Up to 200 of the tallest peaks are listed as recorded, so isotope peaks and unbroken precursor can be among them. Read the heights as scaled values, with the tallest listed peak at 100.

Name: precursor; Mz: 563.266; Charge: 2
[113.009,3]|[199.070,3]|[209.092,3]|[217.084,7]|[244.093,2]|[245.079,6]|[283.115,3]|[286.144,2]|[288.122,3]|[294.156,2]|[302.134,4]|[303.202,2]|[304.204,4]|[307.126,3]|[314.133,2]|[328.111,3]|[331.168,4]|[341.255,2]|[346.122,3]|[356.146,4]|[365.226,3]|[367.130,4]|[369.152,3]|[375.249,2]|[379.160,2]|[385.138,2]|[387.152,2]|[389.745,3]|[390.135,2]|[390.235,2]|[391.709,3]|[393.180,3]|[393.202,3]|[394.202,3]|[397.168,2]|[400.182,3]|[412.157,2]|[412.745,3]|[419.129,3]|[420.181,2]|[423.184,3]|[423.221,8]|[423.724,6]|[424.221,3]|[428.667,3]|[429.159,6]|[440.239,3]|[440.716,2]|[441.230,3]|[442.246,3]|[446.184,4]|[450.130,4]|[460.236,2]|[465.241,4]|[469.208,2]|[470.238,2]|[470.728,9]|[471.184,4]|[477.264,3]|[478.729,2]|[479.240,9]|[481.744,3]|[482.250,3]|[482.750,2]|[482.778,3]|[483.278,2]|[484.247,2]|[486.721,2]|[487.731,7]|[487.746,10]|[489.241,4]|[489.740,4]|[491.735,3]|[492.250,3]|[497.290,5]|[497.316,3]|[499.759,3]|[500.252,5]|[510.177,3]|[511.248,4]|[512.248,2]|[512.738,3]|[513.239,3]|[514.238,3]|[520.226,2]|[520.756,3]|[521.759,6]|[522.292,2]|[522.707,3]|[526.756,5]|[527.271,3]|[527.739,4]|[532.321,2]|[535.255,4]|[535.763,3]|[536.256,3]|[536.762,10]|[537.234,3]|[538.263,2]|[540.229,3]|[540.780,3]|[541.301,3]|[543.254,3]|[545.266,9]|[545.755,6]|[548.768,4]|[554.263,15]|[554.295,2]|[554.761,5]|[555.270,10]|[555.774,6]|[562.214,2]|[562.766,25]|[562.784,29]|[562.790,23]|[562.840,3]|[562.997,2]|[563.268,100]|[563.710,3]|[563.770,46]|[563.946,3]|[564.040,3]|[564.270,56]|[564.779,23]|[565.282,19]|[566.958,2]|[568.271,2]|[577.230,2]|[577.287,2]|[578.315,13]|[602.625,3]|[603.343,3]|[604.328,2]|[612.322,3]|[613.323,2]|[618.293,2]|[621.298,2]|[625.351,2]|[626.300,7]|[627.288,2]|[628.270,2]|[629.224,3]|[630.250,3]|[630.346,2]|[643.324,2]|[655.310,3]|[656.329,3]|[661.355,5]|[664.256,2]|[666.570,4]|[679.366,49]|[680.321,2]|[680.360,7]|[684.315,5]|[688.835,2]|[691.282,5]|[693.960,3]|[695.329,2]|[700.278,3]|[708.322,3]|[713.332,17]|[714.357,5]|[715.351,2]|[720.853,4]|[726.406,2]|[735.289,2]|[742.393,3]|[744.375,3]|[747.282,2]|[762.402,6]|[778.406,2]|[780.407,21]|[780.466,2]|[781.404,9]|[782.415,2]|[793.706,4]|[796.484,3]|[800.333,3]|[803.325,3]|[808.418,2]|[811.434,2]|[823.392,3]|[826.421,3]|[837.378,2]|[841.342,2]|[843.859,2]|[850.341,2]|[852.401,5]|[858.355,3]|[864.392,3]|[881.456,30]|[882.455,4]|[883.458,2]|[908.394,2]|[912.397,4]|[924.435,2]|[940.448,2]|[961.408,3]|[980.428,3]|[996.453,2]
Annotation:
217.084	a2
245.079	b2
303.202	y3
328.111	b3-18
346.122	b3
390.235	y4
429.159	b4-18
441.230	y9(2+)
460.236	y5-17
477.264	y5
554.263	prec-18(2+)
554.761	prec-18(2+)+i
563.268	prec(2+)
563.770	prec(2+)+i
564.270	prec(2+)+2i
578.315	y6
661.355	y7-18
679.366	y7
762.402	y8-18
780.407	y8
781.404	y8+i
881.456	y9
882.455	y9+i
883.458	y9+2i
961.408	b10-18
Rank 1: DETTTTSSGVK (99%)
PTMs: none
Formula: C44H76N12O22
Bonds covered: 7 of 10
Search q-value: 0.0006
Measured neutral mass: 1124.517 Da
Residues the ladder does not order: D1-E2, G9-K11

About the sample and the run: Sample origin: Phocaeicola dorei CL02T00C15. Conditions of this sample: strain: CL02T00C15; medium: SAB+ broth. The protease here was trypsin. The mass spectrometer used for acquisition was timsTOF Pro.